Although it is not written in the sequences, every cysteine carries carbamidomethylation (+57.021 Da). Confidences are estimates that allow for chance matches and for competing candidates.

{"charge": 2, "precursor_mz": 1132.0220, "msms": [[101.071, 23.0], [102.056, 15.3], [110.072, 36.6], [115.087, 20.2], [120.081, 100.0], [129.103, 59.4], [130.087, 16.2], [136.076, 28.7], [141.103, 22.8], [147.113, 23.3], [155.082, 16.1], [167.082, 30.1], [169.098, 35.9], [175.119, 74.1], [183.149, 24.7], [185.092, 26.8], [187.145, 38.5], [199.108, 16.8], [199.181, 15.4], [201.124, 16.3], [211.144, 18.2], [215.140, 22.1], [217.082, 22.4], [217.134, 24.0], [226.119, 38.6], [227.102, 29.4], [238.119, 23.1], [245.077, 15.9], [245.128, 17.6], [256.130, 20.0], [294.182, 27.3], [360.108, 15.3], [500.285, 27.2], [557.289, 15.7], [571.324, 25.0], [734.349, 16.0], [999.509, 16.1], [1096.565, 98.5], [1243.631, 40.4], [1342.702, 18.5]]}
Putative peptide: TISEDDEMVFPGIEEAPLDR
Est. probability: 0.90
Molecular formula: C97H151N23O37S
Theoretical neutral mass: 2262.0362 Da
Share of listed intensity explained: 41%
Cleavages seen: 8 of 19
Source protein: Orotidine 5'-phosphate decarboxylase (pyr-4, P05035)
Protein positions: 231-250
Species: Neurospora crassa
Observed mass: 2262.029 Da
Peak annotations: {"102.056": "imm. E", "120.081": "imm. F", "175.119": "y1", "187.145": "a2", "215.140": "b2", "500.285": "y4", "571.324": "y5", "999.509": "y9", "1096.565": "y10", "1243.631": "y11", "1342.702": "y12"}

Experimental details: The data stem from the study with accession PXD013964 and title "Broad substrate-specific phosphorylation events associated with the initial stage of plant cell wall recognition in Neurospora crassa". Organism: Neurospora crassa. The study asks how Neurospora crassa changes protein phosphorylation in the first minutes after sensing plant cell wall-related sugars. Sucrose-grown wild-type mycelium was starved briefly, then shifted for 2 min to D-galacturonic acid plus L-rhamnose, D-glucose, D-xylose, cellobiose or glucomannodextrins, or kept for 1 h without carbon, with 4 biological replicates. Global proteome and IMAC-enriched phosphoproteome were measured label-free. Sample details: strain: FGSC 2489; genotype: wild type; medium: Vogel's salts, pre-grown on 2% sucrose; treatment: D-glucose; dose: 2 mM; time: 2 minute; extract: IMAC phosphopeptide enrichment. Enzyme: trypsin. The mass spectrometer was Q Exactive.